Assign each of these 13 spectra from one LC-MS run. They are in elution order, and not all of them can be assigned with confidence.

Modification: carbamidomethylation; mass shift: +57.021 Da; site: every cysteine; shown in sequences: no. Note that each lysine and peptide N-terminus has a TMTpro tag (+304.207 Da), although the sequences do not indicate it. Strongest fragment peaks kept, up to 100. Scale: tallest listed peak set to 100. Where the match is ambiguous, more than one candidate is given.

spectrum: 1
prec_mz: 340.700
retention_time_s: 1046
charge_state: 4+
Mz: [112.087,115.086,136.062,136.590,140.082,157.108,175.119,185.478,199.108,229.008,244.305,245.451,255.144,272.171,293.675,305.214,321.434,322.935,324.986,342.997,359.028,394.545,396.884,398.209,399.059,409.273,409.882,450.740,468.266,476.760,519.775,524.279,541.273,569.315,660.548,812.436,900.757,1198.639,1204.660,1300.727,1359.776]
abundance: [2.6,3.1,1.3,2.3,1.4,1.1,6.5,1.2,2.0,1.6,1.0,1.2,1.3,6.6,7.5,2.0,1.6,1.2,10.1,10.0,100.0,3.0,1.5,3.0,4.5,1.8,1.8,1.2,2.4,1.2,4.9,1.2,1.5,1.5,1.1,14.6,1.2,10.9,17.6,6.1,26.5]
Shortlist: no reliable match

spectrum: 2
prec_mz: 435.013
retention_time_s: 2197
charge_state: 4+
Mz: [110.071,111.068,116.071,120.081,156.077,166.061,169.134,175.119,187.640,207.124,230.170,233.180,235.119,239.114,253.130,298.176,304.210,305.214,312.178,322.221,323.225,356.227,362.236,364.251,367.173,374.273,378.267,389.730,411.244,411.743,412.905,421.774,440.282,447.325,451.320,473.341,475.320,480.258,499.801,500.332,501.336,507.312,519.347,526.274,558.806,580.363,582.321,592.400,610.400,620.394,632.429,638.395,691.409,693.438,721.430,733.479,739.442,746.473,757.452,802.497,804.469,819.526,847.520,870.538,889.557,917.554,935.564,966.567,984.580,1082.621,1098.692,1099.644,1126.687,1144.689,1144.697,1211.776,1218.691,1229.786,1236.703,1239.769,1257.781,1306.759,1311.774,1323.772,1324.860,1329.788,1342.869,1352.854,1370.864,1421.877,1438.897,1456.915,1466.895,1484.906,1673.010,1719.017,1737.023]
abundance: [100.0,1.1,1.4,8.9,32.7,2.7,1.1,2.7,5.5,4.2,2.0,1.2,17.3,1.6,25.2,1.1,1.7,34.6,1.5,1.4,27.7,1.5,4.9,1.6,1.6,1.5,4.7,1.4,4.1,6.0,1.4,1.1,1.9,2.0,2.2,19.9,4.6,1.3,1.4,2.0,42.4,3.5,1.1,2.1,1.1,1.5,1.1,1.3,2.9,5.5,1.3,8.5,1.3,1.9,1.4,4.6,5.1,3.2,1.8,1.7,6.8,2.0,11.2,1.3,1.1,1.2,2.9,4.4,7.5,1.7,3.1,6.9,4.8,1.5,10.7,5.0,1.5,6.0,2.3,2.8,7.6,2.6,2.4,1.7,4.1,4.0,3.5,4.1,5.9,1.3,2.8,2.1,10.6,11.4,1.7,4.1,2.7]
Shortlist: no confident match

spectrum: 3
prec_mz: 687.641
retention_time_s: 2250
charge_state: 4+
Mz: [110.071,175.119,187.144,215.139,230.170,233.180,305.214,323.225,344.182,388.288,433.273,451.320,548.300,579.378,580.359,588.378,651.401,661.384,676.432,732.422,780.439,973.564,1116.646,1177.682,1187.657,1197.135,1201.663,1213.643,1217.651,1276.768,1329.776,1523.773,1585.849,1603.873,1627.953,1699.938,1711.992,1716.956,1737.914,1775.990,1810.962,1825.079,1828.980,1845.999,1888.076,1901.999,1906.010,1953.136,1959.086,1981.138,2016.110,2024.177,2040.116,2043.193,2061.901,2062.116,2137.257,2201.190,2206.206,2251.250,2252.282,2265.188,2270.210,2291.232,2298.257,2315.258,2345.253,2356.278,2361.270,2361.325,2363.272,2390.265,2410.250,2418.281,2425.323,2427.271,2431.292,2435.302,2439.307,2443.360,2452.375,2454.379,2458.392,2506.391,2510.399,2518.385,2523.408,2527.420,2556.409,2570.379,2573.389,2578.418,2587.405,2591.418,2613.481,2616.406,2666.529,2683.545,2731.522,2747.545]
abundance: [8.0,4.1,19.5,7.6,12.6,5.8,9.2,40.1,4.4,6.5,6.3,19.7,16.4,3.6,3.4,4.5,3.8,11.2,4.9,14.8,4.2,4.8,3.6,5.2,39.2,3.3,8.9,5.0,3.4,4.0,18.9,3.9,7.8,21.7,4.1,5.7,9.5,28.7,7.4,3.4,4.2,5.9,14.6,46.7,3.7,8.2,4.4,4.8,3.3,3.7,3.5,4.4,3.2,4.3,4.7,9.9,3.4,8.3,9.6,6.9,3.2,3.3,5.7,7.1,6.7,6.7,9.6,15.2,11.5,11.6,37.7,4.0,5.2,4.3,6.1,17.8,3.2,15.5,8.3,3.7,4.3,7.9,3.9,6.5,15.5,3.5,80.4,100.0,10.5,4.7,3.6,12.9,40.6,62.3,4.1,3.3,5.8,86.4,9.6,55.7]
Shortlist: unassigned

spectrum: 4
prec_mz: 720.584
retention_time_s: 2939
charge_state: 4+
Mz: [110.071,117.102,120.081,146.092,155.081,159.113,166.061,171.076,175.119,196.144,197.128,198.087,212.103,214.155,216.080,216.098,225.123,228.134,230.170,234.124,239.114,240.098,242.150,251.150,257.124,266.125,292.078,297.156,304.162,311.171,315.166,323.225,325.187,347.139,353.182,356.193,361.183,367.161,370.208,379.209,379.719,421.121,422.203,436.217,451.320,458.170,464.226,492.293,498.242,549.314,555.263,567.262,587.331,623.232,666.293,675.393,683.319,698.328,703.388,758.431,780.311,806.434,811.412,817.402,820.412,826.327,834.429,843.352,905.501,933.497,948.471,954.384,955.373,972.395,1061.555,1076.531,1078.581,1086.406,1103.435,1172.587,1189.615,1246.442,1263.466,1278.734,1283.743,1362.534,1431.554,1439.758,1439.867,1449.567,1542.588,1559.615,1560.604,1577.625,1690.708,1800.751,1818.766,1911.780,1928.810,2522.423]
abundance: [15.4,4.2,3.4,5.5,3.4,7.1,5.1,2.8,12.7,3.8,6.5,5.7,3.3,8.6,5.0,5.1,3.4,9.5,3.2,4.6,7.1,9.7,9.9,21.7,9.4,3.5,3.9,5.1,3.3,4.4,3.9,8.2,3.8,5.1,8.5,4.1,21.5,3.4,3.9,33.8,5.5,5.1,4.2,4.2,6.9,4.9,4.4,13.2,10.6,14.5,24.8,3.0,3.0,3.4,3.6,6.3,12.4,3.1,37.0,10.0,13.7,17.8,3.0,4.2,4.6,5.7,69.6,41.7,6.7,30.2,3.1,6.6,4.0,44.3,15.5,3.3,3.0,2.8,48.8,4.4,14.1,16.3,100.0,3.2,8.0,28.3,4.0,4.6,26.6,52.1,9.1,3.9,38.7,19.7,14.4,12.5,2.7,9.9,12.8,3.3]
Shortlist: unknown

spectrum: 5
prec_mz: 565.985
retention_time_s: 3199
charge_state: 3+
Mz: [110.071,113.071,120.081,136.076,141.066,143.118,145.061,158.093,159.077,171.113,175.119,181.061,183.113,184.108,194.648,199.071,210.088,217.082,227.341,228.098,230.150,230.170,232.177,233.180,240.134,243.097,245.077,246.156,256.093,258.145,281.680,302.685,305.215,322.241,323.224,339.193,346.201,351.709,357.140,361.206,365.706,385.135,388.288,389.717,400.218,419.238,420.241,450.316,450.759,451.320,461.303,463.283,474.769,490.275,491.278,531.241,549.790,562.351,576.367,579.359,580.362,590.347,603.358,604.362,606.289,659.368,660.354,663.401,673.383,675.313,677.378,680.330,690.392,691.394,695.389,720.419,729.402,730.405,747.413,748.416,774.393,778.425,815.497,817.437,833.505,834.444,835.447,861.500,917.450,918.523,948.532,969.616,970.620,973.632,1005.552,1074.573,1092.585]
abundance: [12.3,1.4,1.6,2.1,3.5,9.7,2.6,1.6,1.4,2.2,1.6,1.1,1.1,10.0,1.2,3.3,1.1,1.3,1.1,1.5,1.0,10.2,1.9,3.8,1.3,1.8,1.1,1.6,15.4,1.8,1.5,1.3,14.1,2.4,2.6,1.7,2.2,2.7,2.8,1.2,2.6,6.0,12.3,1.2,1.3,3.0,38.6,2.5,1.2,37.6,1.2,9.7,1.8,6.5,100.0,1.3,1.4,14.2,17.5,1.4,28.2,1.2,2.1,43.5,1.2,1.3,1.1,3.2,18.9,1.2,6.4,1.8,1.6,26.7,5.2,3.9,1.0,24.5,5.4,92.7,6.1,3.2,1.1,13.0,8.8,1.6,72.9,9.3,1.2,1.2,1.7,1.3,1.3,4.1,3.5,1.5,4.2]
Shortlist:
#1 DIASDYLYK [0.25]
#2 another sequence or form [0.75]
Marked peaks: imm. Y at 136.076; cleaved tag at 305.215; b1 at 420.241; y1 at 451.320; a3 at 576.367; b3 at 604.362; a4 at 663.401; b4-H2O at 673.383; b4 at 691.394; y5 at 1005.552; y6-H2O at 1074.573; y6 at 1092.585

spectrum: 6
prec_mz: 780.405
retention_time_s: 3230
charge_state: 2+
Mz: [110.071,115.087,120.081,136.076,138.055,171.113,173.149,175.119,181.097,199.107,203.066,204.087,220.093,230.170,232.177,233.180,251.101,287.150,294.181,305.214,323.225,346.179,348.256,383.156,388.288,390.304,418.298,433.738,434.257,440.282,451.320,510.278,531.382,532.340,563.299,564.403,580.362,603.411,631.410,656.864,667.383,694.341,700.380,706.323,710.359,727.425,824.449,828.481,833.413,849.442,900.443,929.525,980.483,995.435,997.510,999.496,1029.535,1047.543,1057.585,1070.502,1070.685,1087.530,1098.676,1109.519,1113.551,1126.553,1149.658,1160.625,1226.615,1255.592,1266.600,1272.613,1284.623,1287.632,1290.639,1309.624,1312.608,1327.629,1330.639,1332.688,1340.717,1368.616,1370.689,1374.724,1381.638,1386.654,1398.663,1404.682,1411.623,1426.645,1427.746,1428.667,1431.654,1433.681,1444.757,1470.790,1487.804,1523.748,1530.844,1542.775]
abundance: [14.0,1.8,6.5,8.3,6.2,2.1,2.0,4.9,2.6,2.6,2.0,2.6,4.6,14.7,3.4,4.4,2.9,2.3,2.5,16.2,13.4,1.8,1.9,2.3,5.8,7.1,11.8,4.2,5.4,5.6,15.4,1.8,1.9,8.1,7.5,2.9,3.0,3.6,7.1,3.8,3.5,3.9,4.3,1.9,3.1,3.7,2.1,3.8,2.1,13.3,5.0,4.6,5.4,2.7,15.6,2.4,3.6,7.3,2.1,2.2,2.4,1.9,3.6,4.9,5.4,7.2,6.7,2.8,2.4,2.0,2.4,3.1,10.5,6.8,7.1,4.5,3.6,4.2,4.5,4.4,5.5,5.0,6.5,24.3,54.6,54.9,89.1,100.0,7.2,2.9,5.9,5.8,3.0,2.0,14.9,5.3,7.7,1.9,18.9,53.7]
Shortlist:
#1 EEMDWNK [0.60]
#2 another sequence or form [0.40]
Marked peaks: cleaved tag at 305.214; y4(2+) at 433.738; b1 at 434.257; y1 at 451.320; b2 at 563.299; b3 at 694.341; y4-NH3 at 849.442; y5-NH3 at 980.483; y5 at 997.510; y6-NH3 at 1109.519; y6 at 1126.553

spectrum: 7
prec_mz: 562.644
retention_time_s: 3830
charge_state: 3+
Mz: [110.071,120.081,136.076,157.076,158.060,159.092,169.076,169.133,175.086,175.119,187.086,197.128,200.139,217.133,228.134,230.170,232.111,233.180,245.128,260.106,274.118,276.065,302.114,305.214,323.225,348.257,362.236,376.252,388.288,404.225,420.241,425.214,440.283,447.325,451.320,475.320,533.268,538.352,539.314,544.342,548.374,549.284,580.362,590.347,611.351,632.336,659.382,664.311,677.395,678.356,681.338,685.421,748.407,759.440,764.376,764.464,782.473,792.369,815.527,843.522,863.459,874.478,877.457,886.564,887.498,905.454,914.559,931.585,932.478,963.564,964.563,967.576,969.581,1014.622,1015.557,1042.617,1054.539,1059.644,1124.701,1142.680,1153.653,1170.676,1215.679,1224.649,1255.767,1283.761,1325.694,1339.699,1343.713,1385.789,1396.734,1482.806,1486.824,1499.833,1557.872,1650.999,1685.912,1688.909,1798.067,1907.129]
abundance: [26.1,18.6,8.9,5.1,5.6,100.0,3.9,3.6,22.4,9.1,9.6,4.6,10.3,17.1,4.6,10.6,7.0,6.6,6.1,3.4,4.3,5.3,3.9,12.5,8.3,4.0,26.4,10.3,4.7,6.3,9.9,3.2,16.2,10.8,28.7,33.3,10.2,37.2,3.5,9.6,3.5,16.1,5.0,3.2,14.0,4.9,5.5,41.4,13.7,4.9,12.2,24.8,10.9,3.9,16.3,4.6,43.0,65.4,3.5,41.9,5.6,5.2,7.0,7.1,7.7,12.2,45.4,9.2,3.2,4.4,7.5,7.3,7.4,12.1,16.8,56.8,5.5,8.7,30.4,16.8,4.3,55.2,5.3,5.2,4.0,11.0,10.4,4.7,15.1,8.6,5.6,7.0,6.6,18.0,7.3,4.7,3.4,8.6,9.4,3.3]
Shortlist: no reliable match

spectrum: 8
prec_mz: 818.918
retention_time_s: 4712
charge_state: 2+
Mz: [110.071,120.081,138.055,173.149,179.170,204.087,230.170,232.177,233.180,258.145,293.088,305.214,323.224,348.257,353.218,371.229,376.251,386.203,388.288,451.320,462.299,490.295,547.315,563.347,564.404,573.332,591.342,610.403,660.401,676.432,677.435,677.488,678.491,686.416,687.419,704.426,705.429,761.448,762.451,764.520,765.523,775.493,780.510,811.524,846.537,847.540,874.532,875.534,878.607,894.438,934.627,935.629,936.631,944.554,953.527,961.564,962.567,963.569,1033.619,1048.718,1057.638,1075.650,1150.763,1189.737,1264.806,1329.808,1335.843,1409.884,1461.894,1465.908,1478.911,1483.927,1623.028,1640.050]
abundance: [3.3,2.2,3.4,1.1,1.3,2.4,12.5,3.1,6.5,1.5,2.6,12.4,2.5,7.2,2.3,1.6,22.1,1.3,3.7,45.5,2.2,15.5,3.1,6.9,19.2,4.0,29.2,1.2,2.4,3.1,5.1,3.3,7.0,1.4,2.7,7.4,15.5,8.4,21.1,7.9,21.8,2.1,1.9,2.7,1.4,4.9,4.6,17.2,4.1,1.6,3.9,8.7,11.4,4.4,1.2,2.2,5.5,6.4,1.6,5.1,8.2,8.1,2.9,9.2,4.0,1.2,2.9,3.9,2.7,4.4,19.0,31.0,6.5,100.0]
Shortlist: unassigned

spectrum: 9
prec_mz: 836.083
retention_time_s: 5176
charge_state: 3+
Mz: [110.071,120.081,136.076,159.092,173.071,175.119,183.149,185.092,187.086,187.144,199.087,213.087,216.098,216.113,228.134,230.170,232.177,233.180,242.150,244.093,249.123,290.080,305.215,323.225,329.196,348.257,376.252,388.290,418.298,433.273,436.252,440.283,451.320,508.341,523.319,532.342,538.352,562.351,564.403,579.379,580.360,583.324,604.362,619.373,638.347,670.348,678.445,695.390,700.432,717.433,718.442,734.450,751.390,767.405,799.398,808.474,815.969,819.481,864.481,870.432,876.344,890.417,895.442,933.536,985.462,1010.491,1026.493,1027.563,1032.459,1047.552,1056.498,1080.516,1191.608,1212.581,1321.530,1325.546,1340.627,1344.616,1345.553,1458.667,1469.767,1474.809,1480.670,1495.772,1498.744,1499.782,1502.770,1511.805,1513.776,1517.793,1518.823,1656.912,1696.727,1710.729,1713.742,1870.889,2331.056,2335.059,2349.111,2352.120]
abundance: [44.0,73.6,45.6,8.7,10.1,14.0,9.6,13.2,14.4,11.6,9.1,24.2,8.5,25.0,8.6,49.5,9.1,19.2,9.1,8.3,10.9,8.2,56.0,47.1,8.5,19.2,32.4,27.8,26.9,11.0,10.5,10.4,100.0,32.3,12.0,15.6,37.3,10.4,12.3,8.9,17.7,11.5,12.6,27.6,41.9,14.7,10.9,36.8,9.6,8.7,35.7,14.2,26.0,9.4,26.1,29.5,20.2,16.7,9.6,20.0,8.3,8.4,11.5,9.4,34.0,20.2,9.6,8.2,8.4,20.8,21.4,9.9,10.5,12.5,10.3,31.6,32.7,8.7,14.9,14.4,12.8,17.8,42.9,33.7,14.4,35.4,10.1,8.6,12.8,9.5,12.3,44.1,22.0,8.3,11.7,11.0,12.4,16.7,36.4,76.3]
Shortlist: not identified

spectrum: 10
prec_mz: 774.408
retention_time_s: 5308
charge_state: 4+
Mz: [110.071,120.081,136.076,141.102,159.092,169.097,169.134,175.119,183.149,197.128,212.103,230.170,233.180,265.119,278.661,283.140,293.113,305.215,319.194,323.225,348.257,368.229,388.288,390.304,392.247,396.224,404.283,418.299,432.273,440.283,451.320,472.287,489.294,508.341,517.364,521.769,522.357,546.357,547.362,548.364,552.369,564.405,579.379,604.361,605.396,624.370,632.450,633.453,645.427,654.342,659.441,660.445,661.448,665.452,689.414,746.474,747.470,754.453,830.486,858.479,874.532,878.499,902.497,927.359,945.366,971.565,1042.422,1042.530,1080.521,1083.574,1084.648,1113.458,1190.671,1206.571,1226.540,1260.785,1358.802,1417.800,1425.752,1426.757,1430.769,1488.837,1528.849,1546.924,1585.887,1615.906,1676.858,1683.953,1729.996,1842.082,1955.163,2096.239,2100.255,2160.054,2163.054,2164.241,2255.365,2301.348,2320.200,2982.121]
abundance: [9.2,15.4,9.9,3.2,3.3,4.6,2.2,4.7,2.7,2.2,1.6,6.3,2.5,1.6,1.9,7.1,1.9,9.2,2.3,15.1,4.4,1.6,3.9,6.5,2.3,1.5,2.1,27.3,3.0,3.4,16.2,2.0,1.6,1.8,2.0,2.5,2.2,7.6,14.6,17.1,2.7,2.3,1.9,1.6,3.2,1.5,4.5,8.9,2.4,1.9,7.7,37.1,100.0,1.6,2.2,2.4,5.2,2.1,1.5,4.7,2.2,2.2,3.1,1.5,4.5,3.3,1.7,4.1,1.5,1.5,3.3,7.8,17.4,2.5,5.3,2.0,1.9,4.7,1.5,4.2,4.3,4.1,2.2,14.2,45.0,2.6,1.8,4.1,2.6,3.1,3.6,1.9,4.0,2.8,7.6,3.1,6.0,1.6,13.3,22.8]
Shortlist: no confident match

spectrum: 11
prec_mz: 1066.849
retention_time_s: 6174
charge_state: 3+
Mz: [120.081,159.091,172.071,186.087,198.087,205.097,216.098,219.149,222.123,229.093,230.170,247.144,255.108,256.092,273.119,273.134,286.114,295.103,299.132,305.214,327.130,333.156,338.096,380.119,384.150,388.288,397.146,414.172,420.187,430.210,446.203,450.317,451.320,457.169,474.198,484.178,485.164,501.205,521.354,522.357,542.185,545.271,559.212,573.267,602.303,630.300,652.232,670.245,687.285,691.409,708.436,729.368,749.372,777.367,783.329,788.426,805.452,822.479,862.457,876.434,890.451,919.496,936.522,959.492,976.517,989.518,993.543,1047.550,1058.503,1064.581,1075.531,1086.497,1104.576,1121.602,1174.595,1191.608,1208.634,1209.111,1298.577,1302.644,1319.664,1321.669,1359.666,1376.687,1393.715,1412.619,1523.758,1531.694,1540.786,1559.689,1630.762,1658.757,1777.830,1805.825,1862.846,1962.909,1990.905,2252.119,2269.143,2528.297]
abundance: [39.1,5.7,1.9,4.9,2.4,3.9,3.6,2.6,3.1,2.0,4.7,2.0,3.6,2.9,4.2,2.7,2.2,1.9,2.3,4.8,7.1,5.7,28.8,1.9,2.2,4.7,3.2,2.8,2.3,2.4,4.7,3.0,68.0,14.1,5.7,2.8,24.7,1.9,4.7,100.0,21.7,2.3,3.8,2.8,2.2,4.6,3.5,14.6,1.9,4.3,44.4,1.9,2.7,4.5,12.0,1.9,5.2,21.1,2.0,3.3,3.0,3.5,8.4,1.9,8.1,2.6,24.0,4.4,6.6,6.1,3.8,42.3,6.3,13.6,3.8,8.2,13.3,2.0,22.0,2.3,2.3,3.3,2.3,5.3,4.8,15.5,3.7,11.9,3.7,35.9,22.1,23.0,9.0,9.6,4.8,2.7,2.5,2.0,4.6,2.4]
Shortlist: no peptide assigned

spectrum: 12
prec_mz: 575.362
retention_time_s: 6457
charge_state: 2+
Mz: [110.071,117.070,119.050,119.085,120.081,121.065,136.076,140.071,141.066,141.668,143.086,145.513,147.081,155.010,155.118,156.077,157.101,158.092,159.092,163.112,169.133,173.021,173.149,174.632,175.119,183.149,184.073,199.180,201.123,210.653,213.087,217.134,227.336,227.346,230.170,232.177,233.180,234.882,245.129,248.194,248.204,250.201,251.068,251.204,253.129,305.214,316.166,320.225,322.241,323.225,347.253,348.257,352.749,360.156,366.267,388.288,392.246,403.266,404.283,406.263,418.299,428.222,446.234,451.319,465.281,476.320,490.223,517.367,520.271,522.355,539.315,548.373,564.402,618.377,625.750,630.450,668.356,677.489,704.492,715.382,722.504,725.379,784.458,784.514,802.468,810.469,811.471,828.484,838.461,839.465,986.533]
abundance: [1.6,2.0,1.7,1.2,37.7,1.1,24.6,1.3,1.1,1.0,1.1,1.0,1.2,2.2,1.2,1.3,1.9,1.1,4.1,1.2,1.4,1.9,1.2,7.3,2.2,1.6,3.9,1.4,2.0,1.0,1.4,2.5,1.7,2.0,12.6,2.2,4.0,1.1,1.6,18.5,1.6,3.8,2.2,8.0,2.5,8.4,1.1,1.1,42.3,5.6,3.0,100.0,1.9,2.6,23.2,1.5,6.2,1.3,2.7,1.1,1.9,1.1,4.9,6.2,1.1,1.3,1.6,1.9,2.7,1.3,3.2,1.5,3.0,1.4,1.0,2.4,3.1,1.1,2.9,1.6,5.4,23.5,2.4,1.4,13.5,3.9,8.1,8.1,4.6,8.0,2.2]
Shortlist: none found

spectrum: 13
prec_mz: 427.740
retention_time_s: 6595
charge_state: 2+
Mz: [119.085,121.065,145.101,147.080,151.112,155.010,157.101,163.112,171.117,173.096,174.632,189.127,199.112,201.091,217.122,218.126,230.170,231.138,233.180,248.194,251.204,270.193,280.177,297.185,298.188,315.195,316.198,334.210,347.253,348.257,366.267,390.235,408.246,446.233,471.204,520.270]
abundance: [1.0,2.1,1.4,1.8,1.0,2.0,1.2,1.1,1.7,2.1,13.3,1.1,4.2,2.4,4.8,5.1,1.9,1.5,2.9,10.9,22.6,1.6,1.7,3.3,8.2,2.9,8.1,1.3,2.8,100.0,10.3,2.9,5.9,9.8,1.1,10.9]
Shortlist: unknown

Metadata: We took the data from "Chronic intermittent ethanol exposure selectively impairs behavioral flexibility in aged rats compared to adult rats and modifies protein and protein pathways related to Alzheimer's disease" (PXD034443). Organism: Rattus norvegicus. Recorded for this sample: material: hippocampus; time: young adult (8 weeks old at start); tmt mix: ethanol gavage and water gavage rats; fraction: 19. Digestion was done with trypsin. Instrument | Q Exactive HF.